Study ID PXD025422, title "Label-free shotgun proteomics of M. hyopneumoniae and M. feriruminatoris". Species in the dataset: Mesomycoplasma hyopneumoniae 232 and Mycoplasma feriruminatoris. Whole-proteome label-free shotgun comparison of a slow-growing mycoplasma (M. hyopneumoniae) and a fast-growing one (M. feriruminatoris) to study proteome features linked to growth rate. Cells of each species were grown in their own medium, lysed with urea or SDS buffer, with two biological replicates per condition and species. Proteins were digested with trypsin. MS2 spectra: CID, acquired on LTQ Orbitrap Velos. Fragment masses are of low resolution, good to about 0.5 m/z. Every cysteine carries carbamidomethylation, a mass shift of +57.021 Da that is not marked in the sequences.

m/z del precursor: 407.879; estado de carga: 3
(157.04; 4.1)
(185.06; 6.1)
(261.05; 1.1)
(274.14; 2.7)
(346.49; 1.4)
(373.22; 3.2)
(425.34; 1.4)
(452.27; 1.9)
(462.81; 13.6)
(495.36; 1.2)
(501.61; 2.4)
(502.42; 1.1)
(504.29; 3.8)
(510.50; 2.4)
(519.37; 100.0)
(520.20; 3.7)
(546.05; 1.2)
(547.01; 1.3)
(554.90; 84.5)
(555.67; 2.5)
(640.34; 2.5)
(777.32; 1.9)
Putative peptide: IALFHNESYK (confidence 0.99)
Modified residues: none; Monoisotopic mass: 1220.6190 Da; Share of listed intensity explained: 87%; Bond coverage: 5 of 9; Protein's organism: Mesomycoplasma hyopneumoniae; Neutral mass: 1220.615 Da; Residues the ladder does not order: N6-K10
Peaks accounted for:
(157.04; 4.1) [a2]
(185.06; 6.1) [b2]
(261.05; 1.1) [unknown]
(274.14; 2.7) [unknown]
(346.49; 1.4) [unknown]
(373.22; 3.2) [unknown]
(425.34; 1.4) [unknown]
(452.27; 1.9) [unknown]
(462.81; 13.6) [y7++]
(495.36; 1.2) [unknown]
(501.61; 2.4) [unknown]
(502.42; 1.1) [unknown]
(504.29; 3.8) [unknown]
(510.50; 2.4) [unknown]
(519.37; 100.0) [y8++]
(520.20; 3.7) [unknown]
(546.05; 1.2) [unknown]
(547.01; 1.3) [unknown]
(554.90; 84.5) [y9++]
(555.67; 2.5) [unknown]
(640.34; 2.5) [y5]
(777.32; 1.9) [y6]